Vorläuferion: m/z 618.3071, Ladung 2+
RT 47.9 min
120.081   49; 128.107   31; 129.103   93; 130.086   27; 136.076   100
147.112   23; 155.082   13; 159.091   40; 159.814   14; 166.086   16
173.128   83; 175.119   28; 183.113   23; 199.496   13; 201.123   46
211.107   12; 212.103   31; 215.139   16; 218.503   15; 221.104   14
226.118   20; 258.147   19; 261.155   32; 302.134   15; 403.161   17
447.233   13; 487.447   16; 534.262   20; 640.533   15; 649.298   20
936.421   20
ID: VTVGMVDSWNK - confident, 99%
Modified residues: none
Chemical formula: C54H86N14O17S
Calculated mass: 1234.6016 Da
Precursor error: -1.6 ppm
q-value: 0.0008
Fragment ions: 129.103 [y1-H2O]; 173.128 [a2]; 201.123 [b2]; 159.091 [imm(W)]; 261.155 [y2]; 130.086 [y1-NH3]; 147.112 [y1]; 183.113 [b2-H2O]; 534.262 [y4]; 936.421 [y8]; 649.298 [y5]; 403.161 [internal GMVD]; 302.134 [internal VDS]; 447.233 [y3]

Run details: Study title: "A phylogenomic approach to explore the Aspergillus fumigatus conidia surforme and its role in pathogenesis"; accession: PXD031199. Experimental condition: material: conidial surface peptides (trypsin shaving); medium: potato dextrose agar. Digestion was done with trypsin. Measured on Q Exactive HF.